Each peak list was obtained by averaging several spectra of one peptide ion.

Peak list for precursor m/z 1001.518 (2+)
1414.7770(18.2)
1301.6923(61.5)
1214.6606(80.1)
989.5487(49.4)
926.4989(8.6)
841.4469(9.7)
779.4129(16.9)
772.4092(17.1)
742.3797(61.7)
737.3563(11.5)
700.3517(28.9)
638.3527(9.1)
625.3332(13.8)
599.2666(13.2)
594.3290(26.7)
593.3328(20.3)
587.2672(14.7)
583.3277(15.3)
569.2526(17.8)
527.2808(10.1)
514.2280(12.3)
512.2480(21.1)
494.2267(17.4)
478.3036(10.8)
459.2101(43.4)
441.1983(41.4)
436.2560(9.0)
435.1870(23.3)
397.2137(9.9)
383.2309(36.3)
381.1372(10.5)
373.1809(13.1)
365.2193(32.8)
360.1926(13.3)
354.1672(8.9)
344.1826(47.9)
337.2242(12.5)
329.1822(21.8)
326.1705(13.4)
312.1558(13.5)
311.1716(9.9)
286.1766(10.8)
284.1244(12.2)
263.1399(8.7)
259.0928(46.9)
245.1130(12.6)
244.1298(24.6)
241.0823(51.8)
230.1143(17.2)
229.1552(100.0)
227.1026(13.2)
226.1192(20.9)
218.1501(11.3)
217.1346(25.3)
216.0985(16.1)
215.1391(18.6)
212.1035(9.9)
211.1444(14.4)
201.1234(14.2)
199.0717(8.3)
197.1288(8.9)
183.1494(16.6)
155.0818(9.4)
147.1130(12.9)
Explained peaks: 147.11 y1, 201.12 y2-NH3, 218.15 y2, 311.17 LSQ-H2O internal, 329.18 LSQ internal, 365.22 y3, 436.26 PQPL internal, 478.30 y4, 512.25 PLWD internal, 593.33 y5, 625.33 PLWDI internal, 737.36 PQPLWD internal, 772.41 PLWDIF internal, 779.41 y6, 989.55 y8, 1214.66 y10, 1301.69 y11, 1414.78 y12
Sequence: [Carbamyl]-SELSQLSPQPLWDIFAK
How sure: fairly confident
Elemental formula: C92H140N22O28
Calculated monoisotopic mass: 2001.0207 Da
Explained intensity: 31%
Backbone bonds with an ion: 10 of 16
Protein: Cytosol non-specific dipeptidase (pepD, P15288)
Protein positions: 2-18
Species: Escherichia coli

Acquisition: The biological source of the sample is Escherichia coli. For these spectra the fragmentation method was HCD.